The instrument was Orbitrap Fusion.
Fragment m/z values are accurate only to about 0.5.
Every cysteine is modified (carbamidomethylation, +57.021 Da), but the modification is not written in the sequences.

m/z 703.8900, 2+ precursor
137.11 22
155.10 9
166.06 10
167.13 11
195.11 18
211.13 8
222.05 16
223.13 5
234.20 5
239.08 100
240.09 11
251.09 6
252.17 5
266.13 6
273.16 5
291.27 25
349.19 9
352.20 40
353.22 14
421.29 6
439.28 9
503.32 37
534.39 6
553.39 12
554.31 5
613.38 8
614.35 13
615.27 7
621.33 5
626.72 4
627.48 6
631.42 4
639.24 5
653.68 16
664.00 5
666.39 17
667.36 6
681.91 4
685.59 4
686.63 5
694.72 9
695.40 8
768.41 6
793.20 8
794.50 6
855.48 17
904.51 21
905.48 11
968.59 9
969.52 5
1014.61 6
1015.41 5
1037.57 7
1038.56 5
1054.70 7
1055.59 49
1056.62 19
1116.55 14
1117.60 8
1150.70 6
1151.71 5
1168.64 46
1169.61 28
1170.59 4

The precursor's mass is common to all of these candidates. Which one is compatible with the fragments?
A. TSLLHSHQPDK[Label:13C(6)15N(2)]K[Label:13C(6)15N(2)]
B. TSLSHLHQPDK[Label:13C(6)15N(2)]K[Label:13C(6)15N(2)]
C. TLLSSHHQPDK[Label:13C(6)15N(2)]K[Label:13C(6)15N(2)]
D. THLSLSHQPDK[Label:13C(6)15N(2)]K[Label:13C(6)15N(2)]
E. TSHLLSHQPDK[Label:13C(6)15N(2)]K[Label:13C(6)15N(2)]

Choice D, THLSLSHQPDK[Label:13C(6)15N(2)]K[Label:13C(6)15N(2)].

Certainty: 0.99
Annotation: 137.11 = y1-H2O, 155.10 = y1, 211.13 = a2, 222.05 = b2-NH3, 239.08 = b2, 273.16 = y2-H2O, 291.27 = y2, 352.20 = b3, 353.22 = b3 isotope, 421.29 = b4-H2O, 439.28 = b4, 503.32 = y4, 534.39 = b5-H2O, 613.38 = y5-H2O, 614.35 = y5-NH3, 615.27 = y5-NH3 isotope, 621.33 = b6-H2O, 631.42 = y5, 639.24 = b6, 653.68 = y11 2+, 694.72 = prec-H2O 2+, 768.41 = y6, 855.48 = y7, 904.51 = b8, 905.48 = b8 isotope, 968.59 = y8, 969.52 = y8 isotope, 1037.57 = y9-H2O, 1055.59 = y9, 1056.62 = y9 isotope, 1116.55 = b10, 1117.60 = b10 isotope, 1150.70 = y10-H2O, 1168.64 = y10, 1169.61 = y10 isotope